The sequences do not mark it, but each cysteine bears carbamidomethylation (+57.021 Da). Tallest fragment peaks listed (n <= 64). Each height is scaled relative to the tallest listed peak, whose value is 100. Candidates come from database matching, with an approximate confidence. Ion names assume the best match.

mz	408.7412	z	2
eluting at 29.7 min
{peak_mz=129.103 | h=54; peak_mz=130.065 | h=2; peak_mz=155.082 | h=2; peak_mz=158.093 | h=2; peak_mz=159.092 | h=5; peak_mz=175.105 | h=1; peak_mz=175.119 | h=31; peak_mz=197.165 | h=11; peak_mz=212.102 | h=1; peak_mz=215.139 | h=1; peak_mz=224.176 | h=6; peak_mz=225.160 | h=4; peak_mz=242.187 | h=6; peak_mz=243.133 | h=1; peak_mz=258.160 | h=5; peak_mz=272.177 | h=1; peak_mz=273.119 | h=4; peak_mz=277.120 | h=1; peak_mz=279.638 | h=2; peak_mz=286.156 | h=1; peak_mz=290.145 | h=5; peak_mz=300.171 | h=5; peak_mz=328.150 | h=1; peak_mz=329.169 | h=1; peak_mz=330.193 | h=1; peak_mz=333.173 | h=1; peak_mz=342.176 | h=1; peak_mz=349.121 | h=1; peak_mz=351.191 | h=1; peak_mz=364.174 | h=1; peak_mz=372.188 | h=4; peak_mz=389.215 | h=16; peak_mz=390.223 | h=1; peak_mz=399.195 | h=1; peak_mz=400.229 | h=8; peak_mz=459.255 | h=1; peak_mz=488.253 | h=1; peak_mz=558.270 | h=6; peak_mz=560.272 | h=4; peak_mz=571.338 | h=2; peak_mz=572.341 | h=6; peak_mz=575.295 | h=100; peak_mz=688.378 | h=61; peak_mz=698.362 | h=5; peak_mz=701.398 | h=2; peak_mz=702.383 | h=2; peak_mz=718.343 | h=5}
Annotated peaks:
- 175.119: y1 +R
- 290.145: y2 +D
- 389.215: y3 +V
- 575.295: y4 +W
- 688.378: y5 +L
- 242.187: b2 +KL
- 158.093: y1-17
- 273.119: y2-17
- 372.188: y3-17
- 558.270: y4-17
- 279.638: y4-17^2
- 224.176: b2-18
- 225.160: b2-17
- 400.229: precursor-17^2
- 258.160: int WV-28
- 272.177: int LW-28
- 286.156: int WV
- 300.171: int LW
- 159.092: imm. W
Peptide call: KLWVDR (prob. 0.99)
Monoisotopic mass: 815.4654 Da | Bond coverage: 5 of 5 | Species: Homo sapiens

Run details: organism=Homo sapiens. Cleavage enzyme: trypsin. Fragmented using HCD.